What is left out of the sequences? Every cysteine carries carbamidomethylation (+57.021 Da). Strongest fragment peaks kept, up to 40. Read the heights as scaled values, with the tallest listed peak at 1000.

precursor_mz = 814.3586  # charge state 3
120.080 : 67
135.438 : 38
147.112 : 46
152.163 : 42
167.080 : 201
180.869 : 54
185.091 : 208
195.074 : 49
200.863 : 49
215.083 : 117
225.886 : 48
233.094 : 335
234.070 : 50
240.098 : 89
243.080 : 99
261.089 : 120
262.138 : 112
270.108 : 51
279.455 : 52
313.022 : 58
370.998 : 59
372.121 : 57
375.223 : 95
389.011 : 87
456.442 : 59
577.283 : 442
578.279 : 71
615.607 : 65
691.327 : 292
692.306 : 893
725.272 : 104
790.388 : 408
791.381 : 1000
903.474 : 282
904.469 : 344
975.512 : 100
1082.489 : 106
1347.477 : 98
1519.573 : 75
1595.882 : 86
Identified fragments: 147.112 [y1]; 262.138 [y2]; 375.223 [y3]; 577.283 [y5]; 692.306 [y6]; 791.381 [y7]; 904.469 [y8]; 975.512 [y9]; 261.089 [b2]; 1082.489 [y19-NH3 2+]; 243.080 [b2-H2O]; 372.121 [b3-H2O]; 725.272 [b12-NH3 2+]; 1519.573 [b13-H2O]; 233.094 [a2]; 120.080 [immonium F]
Suggested sequence: EMEQNNGHYFDTAIVN[Deamidated]SDLDK, probability 0.35; else EMEQNNGHYFDTAIVNSDLDK with an M+1 precursor, probability 0.25; else EMEQNN[Deamidated]GHYFDTAIVNSDLDK, probability 0.20

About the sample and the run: Organism(s): Homo sapiens. Proteins were proteolysed with trypsin. Precursors were fragmented using HCD.